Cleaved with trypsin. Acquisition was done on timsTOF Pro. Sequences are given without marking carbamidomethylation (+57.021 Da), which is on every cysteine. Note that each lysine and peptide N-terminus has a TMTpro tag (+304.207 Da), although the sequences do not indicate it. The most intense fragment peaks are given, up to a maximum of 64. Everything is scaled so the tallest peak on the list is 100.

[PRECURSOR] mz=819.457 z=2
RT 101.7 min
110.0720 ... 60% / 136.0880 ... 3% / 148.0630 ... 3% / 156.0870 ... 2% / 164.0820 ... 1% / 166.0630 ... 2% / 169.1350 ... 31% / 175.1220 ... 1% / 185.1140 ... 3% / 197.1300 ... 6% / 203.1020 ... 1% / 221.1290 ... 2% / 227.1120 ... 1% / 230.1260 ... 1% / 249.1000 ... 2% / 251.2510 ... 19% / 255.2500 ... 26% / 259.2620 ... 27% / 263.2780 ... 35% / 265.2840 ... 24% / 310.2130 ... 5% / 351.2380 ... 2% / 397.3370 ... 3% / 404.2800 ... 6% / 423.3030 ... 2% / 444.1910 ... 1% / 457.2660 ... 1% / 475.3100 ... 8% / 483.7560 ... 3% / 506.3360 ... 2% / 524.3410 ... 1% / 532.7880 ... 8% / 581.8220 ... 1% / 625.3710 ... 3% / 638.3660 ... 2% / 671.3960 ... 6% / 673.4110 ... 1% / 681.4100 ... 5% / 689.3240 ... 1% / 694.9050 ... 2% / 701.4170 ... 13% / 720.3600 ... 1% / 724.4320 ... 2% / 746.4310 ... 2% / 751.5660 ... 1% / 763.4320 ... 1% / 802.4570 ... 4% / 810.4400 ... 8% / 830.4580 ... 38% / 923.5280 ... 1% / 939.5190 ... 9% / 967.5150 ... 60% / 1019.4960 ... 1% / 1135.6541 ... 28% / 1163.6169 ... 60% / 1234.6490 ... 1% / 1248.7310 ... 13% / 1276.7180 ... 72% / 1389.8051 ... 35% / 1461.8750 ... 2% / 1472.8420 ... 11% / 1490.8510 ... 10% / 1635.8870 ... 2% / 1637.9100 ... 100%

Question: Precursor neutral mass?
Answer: 1636.899 Da, which is the difference m/z − 1.00728 multiplied by 2.

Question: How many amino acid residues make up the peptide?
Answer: It has 12 residues.

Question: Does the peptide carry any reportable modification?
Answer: No.

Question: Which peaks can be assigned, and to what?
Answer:
precursor 1637.9100
b9 1276.7180
immonium H 110.0720
b6 967.5150
b5 830.4580
b10 1389.8051
int PV-28 169.1350
b4 701.4170
a9 1248.7310
b11-18 1472.8420
b11 1490.8510
a6 939.5190
b7^2 532.7880
y6 671.3960
b1 404.2800
int PV 197.1300
int PVL 310.2130
a5 802.4570
y1 148.0630
y4-18 457.2660
int PEEHPV 689.3240
int PVLLT 524.3410

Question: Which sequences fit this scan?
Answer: VAPEEHPVLLTE
Match probability: 99%

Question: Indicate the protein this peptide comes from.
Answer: Actin, cytoplasmic 1 (ACTB, P48975), residues 96 to 107; it is shared, with other genes numbering 3.